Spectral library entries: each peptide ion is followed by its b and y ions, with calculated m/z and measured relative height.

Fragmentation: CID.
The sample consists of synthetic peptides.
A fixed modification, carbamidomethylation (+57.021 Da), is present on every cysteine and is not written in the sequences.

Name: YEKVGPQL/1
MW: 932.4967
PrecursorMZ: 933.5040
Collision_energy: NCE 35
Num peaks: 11
293.113 4 b2
357.213 31 y3
414.235 24 y4
421.208 18 b3
513.303 46 y5
520.277 100 b4
577.298 52 b5
641.398 84 y6
674.351 3 b6
770.441 6 y7
802.409 38 b7

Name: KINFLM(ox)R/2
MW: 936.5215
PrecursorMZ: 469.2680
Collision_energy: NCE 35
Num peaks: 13
175.119 9 y1
242.186 7 b2
322.154 6 y2
356.229 3 b3
382.212 1 b6++
405.221 7 y6++
435.238 13 y3
503.298 3 b4
582.307 20 y4
616.382 5 b5
696.350 100 y5
763.417 4 b6
809.434 65 y6

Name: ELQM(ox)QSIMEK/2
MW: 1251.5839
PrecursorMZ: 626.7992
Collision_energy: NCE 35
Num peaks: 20
243.134 4 b2
276.155 40 y2
304.160 4 y5++
371.193 5 b3
407.196 100 y3
441.707 4 y7++
505.736 78 y8++
518.228 5 b4
520.280 31 y4
562.278 33 y9++
607.312 84 y5
646.286 18 b5
733.319 4 b6
735.371 49 y6
846.403 7 b7
882.406 42 y7
977.443 5 b8
1010.465 5 y8
1106.486 11 b9
1123.549 4 y9

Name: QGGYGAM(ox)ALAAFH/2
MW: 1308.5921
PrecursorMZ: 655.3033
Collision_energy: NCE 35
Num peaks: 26
243.109 8 b3
303.145 31 y2
374.182 67 y3
388.692 13 y7++
406.172 11 b4
424.210 5 y8++
445.219 100 y4
452.721 7 y9++
463.194 3 b5
534.231 25 b6
558.303 41 y5
562.763 29 y11++
591.274 11 y12++
629.341 68 y6
681.266 6 b7
752.303 22 b8
776.376 64 y7
847.413 36 y8
865.387 18 b9
904.435 81 y9
936.424 19 b10
1007.461 13 b11
1067.498 11 y10
1124.519 15 y11
1154.530 19 b12
1181.541 2 y12

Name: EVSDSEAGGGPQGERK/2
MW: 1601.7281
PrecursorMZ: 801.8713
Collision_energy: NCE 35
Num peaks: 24
303.214 25 y2
443.230 8 y9++
478.749 12 y10++
489.278 21 y4
518.209 4 b5
586.786 96 y12++
644.300 17 y13++
687.816 100 y14++
714.389 29 y6
718.289 4 b7
728.819 8 b15++
737.350 50 y15++
771.411 38 y7
775.310 12 b8
828.432 38 y8
885.454 75 y9
956.491 75 y10
1085.533 17 y11
1114.465 4 b12
1172.565 25 y12
1287.592 4 y13
1300.529 17 b14
1374.624 12 y14
1456.630 12 b15